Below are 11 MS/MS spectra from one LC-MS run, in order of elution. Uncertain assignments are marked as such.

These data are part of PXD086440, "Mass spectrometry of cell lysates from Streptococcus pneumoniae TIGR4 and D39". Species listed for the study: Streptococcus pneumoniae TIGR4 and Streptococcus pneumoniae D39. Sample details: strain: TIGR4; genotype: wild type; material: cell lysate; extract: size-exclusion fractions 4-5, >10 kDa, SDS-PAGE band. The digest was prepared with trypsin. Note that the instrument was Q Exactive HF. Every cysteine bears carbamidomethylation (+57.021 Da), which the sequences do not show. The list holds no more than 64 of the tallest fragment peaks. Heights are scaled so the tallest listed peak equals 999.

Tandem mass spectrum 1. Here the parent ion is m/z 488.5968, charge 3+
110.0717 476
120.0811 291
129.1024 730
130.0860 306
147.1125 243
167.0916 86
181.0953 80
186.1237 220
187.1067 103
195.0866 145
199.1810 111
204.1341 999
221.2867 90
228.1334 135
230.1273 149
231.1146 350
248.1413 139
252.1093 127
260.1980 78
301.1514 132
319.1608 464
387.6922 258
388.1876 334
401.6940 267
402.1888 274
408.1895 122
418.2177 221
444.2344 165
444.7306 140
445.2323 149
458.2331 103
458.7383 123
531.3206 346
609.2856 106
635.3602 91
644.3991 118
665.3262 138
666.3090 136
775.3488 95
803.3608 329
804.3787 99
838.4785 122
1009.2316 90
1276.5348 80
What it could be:
* QFVNHGHILVDGK, 0.99
Fragment ions: 147.11 -> y(1) | 204.13 -> y(2) | 319.16 -> y(3) | 644.40 -> y(6) | 838.48 -> y(8) | 129.10 -> y(1)-18 | 130.09 -> y(1)-17 | 186.12 -> y(2)-18 | 187.11 -> y(2)-17 | 301.15 -> y(3)-18 | 803.36 -> b(7)-17 | 401.69 -> b(7)-18(2+) | 458.23 -> b(8)-18(2+) | 248.14 -> a(2) | 167.09 -> int. HG-28 | 195.09 -> int. HG | 252.11 -> int. NH | 445.23 -> int. HGHI | 110.07 -> Imm-H | 120.08 -> Imm-F

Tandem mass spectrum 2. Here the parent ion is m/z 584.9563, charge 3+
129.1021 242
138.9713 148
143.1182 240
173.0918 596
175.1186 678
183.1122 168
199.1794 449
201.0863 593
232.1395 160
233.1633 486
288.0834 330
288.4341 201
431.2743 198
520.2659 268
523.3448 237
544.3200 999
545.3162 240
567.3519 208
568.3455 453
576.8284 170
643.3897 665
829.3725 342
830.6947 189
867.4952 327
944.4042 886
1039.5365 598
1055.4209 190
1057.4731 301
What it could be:
* AEIDGDIGDSHVGLQAR, 0.90
Fragment ions: 175.12 -> y(1) | 544.32 -> y(5) | 643.39 -> y(6) | 867.50 -> y(8) | 1039.54 -> y(10) | 520.27 -> y(10)(2+) | 201.09 -> b(2) | 173.09 -> a(2) | 288.08 -> int. DGD

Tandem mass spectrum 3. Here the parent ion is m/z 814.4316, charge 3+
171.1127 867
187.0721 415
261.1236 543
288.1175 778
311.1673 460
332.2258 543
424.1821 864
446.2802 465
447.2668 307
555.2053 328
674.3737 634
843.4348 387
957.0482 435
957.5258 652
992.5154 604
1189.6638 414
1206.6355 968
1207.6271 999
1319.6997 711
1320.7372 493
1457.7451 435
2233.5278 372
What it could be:
* VATGEAGGITQHIGAYQIVENGKK, 0.90
Fragment ions: 332.23 -> y(3) | 446.28 -> y(4) | 674.37 -> y(6) | 1206.64 -> y(11) | 1319.70 -> y(12) | 843.43 -> y(15)(2+) | 992.52 -> y(19)(2+) | 171.11 -> b(2) | 311.17 -> b(4)-18 | 288.12 -> int. TGE

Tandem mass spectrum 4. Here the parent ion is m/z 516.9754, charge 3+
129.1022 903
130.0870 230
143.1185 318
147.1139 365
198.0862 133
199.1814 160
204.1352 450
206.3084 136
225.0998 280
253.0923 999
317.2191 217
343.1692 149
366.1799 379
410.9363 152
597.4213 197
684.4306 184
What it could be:
* DHLLGLKENVIIGK, 0.90
Fragment ions: 147.11 -> y(1) | 204.14 -> y(2) | 317.22 -> y(3) | 253.09 -> b(2) | 366.18 -> b(3) | 129.10 -> y(1)-18 | 130.09 -> y(1)-17 | 225.10 -> a(2)

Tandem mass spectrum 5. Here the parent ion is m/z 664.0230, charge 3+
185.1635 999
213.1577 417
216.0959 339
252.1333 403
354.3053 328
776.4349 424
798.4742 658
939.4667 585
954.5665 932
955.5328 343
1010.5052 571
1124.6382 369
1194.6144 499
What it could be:
* IVNEPTAAALAYGLDKTDK, 0.60
Fragment ions: 939.47 -> y(8) | 1010.51 -> y(9) | 1194.61 -> y(11) | 213.16 -> b(2) | 185.16 -> a(2)

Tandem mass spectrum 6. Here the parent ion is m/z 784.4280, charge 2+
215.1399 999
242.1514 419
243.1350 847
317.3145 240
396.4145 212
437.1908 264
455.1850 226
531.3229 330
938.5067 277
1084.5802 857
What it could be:
* EILQPGANDVWVVK, 0.60
Fragment ions: 531.32 -> y(4) | 1084.58 -> y(10) | 243.14 -> b(2) | 215.14 -> a(2) | 242.15 -> int. LQ | 455.19 -> int. PGAND

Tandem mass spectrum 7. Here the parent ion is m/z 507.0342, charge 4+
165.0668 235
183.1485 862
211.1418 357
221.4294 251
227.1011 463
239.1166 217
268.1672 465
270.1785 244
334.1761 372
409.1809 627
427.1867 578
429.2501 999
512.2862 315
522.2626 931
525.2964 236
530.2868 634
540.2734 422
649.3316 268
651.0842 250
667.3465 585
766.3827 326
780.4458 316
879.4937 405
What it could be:
* TTHSIPEPLGIVIHTPQGK, 0.90
Fragment ions: 429.25 -> y(4) | 530.29 -> y(5) | 667.35 -> y(6) | 334.18 -> y(6)(2+) | 780.45 -> y(7) | 879.49 -> y(8) | 525.30 -> y(10)(2+) | 427.19 -> b(4) | 540.27 -> b(5) | 766.38 -> b(7) | 512.29 -> y(5)-18 | 649.33 -> y(6)-18 | 409.18 -> b(4)-18 | 522.26 -> b(5)-18 | 183.15 -> int. IP-28 | 211.14 -> int. IP | 227.10 -> int. PE | 270.18 -> int. GIV

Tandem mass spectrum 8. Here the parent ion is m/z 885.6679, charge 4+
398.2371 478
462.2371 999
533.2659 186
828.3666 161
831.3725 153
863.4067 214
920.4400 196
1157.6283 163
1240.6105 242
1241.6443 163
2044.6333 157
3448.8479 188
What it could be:
* TVVFNTNHDVLDGTETVISGASCTTNCLAPM(+15.99)AK, 0.60
Fragment ions: 462.24 -> y(4) | 533.27 -> y(5) | 920.44 -> y(8) | 1240.61 -> b(11) | 398.24 -> y(4)-64 | 863.41 -> b(16)-18(2+)

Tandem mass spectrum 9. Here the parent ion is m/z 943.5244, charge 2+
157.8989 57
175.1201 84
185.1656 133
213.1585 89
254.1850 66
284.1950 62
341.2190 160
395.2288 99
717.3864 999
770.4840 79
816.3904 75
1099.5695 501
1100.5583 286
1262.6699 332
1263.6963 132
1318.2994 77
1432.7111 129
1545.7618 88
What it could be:
* LVQLGIYPAVDPLASSSR, 0.90
Fragment ions: 175.12 -> y(1) | 717.39 -> y(7) | 1099.57 -> y(11) | 213.16 -> b(2) | 341.22 -> b(3) | 185.17 -> a(2) | 284.20 -> int. LGI

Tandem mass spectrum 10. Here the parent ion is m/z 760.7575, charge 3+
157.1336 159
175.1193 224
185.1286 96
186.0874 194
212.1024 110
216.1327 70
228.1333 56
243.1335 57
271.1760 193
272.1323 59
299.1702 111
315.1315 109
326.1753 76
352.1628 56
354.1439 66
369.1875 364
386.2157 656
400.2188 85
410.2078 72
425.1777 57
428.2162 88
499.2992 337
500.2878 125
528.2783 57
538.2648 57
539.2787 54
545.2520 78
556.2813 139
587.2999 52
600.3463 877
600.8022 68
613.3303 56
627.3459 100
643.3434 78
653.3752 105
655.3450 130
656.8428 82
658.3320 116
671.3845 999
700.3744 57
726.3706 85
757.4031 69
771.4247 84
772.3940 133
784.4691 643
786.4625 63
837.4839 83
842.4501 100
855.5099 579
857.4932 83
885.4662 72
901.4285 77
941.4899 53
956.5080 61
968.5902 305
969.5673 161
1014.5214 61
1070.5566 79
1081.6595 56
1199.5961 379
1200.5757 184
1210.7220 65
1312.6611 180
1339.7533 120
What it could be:
* GGAIEGAVASKEEILALATLPNR, 0.99
Fragment ions: 175.12 -> y(1) | 386.22 -> y(3) | 499.30 -> y(4) | 600.35 -> y(5) | 671.38 -> y(6) | 784.47 -> y(7) | 855.51 -> y(8) | 968.59 -> y(9) | 1081.66 -> y(10) | 1210.72 -> y(11) | 1339.75 -> y(12) | 186.09 -> b(3) | 299.17 -> b(4) | 428.22 -> b(5) | 556.28 -> b(7) | 655.35 -> b(8) | 726.37 -> b(9) | 941.49 -> b(11) | 1070.56 -> b(12) | 1199.60 -> b(13) | 1312.66 -> b(14) | 656.84 -> b(14)(2+) | 272.13 -> y(2)-17 | 369.19 -> y(3)-17 | 653.38 -> y(6)-18 | 837.48 -> y(8)-18 | 410.21 -> b(5)-18 | 538.26 -> b(7)-18 | 271.18 -> a(4) | 400.22 -> a(5) | 528.28 -> a(7) | 627.35 -> a(8) | 157.13 -> int. AI-28 | 185.13 -> int. AI | 212.10 -> int. PN | 216.13 -> int. SK | 228.13 -> int. GAV | 243.13 -> int. IE

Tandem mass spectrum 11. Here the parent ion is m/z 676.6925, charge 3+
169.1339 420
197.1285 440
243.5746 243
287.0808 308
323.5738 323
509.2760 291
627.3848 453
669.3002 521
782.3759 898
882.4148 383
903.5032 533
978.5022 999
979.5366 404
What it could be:
* KATINVEFFPVLCGSAFK, 0.90
Fragment ions: 509.28 -> y(5) | 669.30 -> y(6) | 782.38 -> y(7) | 978.50 -> y(9) | 627.38 -> b(6) | 903.50 -> b(8) | 169.13 -> int. PV-28 | 197.13 -> int. PV